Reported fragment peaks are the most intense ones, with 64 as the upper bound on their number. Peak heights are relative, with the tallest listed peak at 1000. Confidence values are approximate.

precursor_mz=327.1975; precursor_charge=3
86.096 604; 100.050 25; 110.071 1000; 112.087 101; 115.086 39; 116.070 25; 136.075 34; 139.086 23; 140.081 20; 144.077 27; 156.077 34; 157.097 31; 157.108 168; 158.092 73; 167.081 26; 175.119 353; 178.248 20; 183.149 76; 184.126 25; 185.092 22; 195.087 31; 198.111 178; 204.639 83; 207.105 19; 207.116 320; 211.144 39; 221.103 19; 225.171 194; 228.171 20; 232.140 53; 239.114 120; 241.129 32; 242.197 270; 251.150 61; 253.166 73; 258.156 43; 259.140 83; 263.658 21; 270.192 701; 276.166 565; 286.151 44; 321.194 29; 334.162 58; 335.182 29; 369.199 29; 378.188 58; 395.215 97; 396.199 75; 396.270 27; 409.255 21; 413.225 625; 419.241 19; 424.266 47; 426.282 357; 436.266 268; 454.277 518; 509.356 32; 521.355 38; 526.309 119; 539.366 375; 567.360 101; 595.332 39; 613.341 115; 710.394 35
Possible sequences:
1. RIPSLHTR, high
Elemental formula: C42H74N16O11
Mass error: -1.7 ppm
Matched intensity: 88%
Backbone bonds with an ion: 6 of 7
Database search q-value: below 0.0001
Stretches of unproven order: R1-I2
Fragment matches: 175.119 y(1) | 276.166 y(2) | 413.225 y(3) | 207.116 y(3)^2 | 526.309 y(4) | 263.658 y(4)^2 | 613.341 y(5) | 710.394 y(6) | 270.192 b(2) | 184.126 b(3)^2 | 454.277 b(4) | 567.360 b(5) | 157.108 y(1)-H2O | 158.092 y(1)-NH3 | 258.156 y(2)-H2O | 259.140 y(2)-NH3 | 395.215 y(3)-H2O | 396.199 y(3)-NH3 | 198.111 y(3)-H2O^2 | 595.332 y(5)-H2O | 253.166 b(2)-NH3 | 436.266 b(4)-H2O | 242.197 a(2) | 426.282 a(4) | 539.366 a(5) | 321.194 precursor-H2O^3 | 157.097 internal PS-CO | 167.081 internal PS-H2O | 183.149 internal IP-CO | 185.092 internal PS | 211.144 internal IP | 221.103 internal HT-H2O | 239.114 internal HT | 251.150 internal LH | 86.096 imm(L/I) | 110.071 imm(H) | 112.087 imm(R-NH3)

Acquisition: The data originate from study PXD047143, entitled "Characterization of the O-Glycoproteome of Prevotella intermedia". organism=Prevotella intermedia ATCC 25611 = DSM 20706. Conditions of this sample: strain: ATCC 25611. Proteolysis: trypsin. MS instrument: Orbitrap Fusion Lumos.